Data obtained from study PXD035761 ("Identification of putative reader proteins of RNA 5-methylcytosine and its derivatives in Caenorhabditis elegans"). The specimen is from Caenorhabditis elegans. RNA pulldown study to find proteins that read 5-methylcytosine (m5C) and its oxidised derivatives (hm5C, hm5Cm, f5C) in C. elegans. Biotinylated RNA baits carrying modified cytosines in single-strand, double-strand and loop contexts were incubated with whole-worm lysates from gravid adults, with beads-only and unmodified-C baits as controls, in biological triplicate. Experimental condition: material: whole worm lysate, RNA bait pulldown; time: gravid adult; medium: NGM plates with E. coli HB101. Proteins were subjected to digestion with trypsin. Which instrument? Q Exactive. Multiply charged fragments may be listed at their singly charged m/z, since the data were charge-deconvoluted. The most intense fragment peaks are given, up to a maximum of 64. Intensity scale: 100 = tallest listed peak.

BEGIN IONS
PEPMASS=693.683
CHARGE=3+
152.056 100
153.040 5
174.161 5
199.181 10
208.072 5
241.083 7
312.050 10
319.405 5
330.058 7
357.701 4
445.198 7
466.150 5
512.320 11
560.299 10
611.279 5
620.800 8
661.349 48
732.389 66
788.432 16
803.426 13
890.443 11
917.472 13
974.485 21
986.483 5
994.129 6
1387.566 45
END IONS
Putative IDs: {"IRIEFEEGTNSAATADNLK": "99%"}
Formula: C88H143N25O33; Bonds covered: 9 of 18; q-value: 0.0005; Source protein: Mediator of RNA polymerase II transcription subunit 14 (rgr-1, Q03570); Residues: 1198-1216; Organism: Caenorhabditis elegans
Annotated peaks: b4 at 512.320 | y5 at 560.299 | y6 at 661.349 | y7 at 732.389 | b6 at 788.432 | y8 at 803.426 | y9 at 890.443 | b7 at 917.472 | b8 at 974.485 | y10-H2O at 986.483